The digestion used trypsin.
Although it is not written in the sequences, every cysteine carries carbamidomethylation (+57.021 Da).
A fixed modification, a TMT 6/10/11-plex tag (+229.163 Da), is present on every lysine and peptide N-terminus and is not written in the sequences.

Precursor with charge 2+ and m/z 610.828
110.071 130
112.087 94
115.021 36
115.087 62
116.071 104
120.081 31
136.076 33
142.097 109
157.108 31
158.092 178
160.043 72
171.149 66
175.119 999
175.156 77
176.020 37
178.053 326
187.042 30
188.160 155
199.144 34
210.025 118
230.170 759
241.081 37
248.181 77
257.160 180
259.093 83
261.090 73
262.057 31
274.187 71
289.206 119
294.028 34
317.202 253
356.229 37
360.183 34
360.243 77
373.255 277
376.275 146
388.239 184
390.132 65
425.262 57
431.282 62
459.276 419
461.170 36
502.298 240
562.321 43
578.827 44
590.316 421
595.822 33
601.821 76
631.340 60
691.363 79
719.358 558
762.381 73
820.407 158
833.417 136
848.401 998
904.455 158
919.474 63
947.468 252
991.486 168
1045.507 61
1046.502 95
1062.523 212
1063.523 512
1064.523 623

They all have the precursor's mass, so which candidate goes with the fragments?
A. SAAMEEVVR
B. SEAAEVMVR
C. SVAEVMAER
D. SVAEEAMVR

A

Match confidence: almost certain, 99%
Matched peaks: imm(R-17) = 112.087, y1-18 = 157.108, y1-17 = 158.092, int VV-28 = 171.149, y1 = 175.119, int VV = 199.144, tag ion = 230.170, int EE-18 = 241.081, y2-17 = 257.160, int EE = 259.093, int ME = 261.090, y2 = 274.187, a1 = 289.206, b1 = 317.202, y3-17 = 356.229, a2 = 360.243, y3 = 373.255, b2 = 388.239, int MEE = 390.132, a3 = 431.282, b3 = 459.276, int AMEE = 461.170, y4 = 502.298, a4 = 562.321, b4 = 590.316, prec-18^2 = 601.821, y5 = 631.340, a5 = 691.363, b5 = 719.358, y6 = 762.381, a6 = 820.407, y7 = 833.417, b6 = 848.401, y8 = 904.455, a7 = 919.474, b7 = 947.468